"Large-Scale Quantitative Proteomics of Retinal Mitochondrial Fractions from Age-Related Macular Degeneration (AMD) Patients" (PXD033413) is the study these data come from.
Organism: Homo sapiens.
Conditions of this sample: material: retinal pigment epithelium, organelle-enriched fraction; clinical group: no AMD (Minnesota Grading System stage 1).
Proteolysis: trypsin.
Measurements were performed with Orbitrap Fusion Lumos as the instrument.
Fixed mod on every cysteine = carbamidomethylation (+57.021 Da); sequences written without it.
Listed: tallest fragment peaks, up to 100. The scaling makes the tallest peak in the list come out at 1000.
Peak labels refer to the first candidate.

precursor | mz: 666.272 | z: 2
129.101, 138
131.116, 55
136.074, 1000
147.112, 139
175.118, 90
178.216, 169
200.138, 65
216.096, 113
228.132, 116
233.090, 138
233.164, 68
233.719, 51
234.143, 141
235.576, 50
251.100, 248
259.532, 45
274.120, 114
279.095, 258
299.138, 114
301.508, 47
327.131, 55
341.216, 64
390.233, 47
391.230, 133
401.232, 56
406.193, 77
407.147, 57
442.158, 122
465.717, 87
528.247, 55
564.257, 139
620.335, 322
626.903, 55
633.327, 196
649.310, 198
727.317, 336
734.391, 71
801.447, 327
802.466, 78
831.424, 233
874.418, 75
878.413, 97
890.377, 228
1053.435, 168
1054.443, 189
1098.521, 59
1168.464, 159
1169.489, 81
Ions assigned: y1-H2O 129.101 | imm. Y 136.074 | y1 147.112 | internal NT 216.096 | y2 234.143 | a2 251.100 | y5-NH3²⁺ 274.120 | b2 279.095 | internal YY-CO 299.138 | internal YY 327.131 | b3 442.158 | y5 564.257 | y6 727.317 | y7 890.377 | y8 1053.435 | y8 13C 1054.443 | y9 1168.464
Likeliest peptide: YDYYYNTDSK
How sure: 0.99
Other possibilities: none in contention
Molecular formula: C61H78N12O22
Share of listed intensity explained: 53%
Backbone bonds with an ion: 7 of 9
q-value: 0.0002
Protein: Ras GTPase-activating-like protein IQGAP2 (IQGAP2, Q13576)
Protein positions: 609-618
Precursor neutral mass: 1330.529 Da